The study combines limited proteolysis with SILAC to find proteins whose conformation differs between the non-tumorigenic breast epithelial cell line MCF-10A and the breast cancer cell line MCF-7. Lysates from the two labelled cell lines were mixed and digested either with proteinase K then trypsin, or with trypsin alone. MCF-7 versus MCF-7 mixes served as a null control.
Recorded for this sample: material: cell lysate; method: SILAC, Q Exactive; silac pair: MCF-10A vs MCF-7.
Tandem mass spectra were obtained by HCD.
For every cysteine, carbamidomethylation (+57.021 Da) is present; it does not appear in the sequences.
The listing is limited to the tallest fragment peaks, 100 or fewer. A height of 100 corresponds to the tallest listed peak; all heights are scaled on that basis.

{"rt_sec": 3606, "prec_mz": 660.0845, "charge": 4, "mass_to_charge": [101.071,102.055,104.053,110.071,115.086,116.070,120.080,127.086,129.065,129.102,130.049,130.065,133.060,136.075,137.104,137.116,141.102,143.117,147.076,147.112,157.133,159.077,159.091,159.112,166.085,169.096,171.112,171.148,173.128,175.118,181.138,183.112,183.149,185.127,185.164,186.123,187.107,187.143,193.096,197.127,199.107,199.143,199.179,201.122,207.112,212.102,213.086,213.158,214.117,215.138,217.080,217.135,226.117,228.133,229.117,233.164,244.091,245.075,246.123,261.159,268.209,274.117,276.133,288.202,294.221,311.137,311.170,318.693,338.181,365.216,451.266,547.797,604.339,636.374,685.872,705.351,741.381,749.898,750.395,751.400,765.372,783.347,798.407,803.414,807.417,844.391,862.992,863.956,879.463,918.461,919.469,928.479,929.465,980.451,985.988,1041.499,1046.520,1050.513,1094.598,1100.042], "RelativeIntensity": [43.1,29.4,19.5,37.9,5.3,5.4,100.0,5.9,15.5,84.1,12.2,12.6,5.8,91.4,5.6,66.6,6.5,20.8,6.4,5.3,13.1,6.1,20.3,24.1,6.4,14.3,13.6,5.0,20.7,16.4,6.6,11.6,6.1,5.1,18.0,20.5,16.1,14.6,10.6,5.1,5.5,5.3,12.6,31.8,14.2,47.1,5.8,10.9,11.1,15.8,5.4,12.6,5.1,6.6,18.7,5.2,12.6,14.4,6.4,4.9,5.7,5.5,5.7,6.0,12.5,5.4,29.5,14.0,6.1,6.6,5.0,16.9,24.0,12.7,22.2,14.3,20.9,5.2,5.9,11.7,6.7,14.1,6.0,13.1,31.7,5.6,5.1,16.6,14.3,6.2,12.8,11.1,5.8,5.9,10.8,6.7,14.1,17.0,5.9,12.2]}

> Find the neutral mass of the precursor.
With 1.00728 as the proton mass, (m/z − 1.00728) × 4 = 2636.309 Da.

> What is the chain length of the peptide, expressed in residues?
23 amino acid residues.

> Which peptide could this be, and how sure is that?
GAPNVVEDEIDQYLSKQDGKIYR
Estimated confidence: near certain

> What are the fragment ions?
175.118 = y1 | 338.181 = y2 | 451.266 = y3 | 636.374 = y5 | 318.693 = y5++ | 751.400 = y6 | 879.463 = y7 | 1094.598 = y9 | 547.797 = y9++ | 604.339 = y10++ | 685.872 = y11++ | 749.898 = y12++ | 807.417 = y13++ | 863.956 = y14++ | 928.479 = y15++ | 985.988 = y16++ | 1050.513 = y17++ | 1100.042 = y18++ | 129.065 = b2 | 226.117 = b3 | 741.381 = y12-NH3++ | 798.407 = y13-H2O++ | 919.469 = y15-H2O++ | 1041.499 = y17-H2O++ | 101.071 = a2 | 311.170 = internal PNV | 102.055 = imm(E) | 136.075 = imm(Y) | 750.395 = y12++ M+1